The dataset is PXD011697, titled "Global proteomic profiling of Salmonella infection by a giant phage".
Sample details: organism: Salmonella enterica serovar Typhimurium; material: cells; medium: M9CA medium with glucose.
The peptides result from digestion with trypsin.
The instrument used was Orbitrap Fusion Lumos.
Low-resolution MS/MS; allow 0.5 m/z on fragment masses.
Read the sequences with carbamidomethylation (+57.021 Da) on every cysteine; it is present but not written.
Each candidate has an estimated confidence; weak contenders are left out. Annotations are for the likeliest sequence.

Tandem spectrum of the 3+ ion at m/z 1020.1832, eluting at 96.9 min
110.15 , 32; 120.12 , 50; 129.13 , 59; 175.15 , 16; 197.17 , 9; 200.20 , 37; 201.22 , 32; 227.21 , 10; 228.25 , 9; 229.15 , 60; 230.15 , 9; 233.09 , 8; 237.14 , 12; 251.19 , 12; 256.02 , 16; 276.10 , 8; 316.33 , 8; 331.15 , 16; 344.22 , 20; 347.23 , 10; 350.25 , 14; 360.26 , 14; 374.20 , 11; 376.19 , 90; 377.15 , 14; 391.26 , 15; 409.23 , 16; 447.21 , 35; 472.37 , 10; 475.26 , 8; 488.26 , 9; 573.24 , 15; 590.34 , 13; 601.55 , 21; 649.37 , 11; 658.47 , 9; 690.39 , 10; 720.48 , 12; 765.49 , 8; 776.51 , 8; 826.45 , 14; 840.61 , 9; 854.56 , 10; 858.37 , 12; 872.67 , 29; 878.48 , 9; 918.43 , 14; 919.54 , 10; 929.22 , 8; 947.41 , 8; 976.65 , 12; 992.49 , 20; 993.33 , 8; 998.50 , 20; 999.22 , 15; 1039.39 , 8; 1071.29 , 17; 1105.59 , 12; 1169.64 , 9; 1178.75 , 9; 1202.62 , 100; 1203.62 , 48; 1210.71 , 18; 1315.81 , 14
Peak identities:
y1 +R	175.15
y3 +SF	409.23
y6 +NIE	765.49
y7 +L	878.48
y8 +N	992.49
y9 +L	1105.59
y10 +P	1202.62
y11 +L	1315.81
y11++	658.47
y13++ +VH	776.51
y15+++ +TD	590.34
y18++ +PEM(ox)	1071.29
b2 +DL	229.15
b3 +F	376.19
b4 +A	447.21
b8	918.43
b15++	872.67
b16++ +L	929.22
y3-H2O	391.26
b9-NH3	998.50
imm(H)	110.15
imm(F)	120.12
b3 iso1	377.15
b8 iso1	919.54
y8 iso1	993.33
y10 iso1	1203.62
Possible peptides: {"DLFAKPVM(ox)PEM(ox)TDVHLPLNLNIESFR": "secure"}
PTMs: oxidation on M8 and oxidation on M11; Theoretical neutral mass: 3057.5304 Da; Intensity explained: 56%; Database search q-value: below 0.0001; Neutral mass: 3057.528 Da; Residues whose order the peaks leave open: D1-L2, K5-M8, P9-M11, T12-D13, V14-H15, N21-E23, S24-F25